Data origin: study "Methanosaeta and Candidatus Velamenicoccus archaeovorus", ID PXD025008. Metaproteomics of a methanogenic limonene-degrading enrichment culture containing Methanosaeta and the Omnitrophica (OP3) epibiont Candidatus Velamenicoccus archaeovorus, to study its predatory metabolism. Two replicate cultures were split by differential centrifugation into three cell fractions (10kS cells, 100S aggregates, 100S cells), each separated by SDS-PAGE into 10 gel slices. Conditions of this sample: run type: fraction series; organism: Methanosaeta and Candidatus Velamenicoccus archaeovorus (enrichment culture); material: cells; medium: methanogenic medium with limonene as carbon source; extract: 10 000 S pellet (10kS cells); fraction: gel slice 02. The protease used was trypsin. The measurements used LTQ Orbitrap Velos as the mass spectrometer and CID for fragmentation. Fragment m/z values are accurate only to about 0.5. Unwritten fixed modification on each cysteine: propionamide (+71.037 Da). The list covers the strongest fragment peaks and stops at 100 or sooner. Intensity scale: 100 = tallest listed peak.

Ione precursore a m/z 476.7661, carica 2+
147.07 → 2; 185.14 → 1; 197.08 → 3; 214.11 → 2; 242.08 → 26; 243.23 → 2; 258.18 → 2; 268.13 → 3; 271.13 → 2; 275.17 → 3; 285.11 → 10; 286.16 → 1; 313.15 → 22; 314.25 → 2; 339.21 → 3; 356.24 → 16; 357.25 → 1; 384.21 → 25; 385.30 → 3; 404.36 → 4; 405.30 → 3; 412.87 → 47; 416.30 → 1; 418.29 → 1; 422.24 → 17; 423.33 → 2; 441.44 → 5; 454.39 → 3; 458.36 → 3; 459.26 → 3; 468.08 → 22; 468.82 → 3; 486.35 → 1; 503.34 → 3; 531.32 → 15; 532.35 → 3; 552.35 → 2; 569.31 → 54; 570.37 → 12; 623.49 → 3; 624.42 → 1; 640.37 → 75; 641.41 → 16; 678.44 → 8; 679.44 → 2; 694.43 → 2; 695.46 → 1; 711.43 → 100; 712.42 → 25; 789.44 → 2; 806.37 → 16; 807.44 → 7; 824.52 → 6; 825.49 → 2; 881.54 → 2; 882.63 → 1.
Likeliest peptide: IAGSMAFKK
Estimated confidence: 90%
Could also be: none
Modified residues: none; Molecular formula: C43H73N11O11S; Theoretical neutral mass: 951.5212 Da; Matched intensity: 50%; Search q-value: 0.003; Observed mass: 951.518 Da; Residues the ladder does not order: I1-G3, M5-A6
Peak assignments: 147.07 = y1, 214.11 = a3, 242.08 = b3, 275.17 = y2, 313.15 = y5 2+, 356.24 = y6 2+, 404.36 = y3-H2O, 422.24 = y3, 423.33 = y3 isotope, 468.08 = prec-H2O 2+, 503.34 = a6, 531.32 = b6, 532.35 = b6 isotope, 678.44 = b7, 679.44 = b7 isotope, 694.43 = y6-NH3, 695.46 = y6-NH3 isotope, 711.43 = y6, 712.42 = y6 isotope, 789.44 = b8-NH3, 806.37 = b8, 807.44 = b8 isotope